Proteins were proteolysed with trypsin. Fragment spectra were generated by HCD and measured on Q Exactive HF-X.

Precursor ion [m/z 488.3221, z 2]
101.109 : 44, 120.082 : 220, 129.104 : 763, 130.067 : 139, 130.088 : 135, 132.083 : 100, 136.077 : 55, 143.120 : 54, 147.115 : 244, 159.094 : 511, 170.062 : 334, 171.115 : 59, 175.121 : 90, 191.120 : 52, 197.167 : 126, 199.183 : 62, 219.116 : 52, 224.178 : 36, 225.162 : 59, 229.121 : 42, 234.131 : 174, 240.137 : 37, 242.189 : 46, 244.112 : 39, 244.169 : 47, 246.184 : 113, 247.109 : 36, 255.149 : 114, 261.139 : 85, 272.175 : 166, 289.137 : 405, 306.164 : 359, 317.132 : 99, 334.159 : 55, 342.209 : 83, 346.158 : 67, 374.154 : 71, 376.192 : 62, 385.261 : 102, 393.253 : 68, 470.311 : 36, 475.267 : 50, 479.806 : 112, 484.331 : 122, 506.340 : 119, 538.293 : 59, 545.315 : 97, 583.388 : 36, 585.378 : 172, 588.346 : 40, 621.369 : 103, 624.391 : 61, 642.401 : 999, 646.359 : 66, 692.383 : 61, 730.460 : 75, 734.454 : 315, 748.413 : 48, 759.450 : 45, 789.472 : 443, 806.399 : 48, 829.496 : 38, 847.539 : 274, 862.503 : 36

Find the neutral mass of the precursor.
The value is 974.630 Da, the product of (m/z − 1.00728) and 2.

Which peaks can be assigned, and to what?
| m/z | ion |
|---|---|
| 129.10 | y1-H2O+ |
| 734.45 | y6+ |
| 847.54 | y7+ |
| 147.12 | y1+ |
| 120.08 | immonium F |
| 130.09 | y1-NH3+ |
| 506.34 | y4+ |
| 246.18 | y2+ |
| 479.81 | parent-NH3++ |
| 621.37 | y5+ |
| 342.21 | internal LID |
| 730.46 | b6+ |
| 393.25 | y3+ |
| 376.19 | internal DLF |
| 225.16 | b2-NH3+ |
| 242.19 | b2+ |
| 101.11 | a1+ |
| 583.39 | b5+ |
| 224.18 | b2-H2O+ |

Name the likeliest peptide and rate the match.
{"KLIDLFVK": "99%"}

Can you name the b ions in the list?
b2, b5 and b6.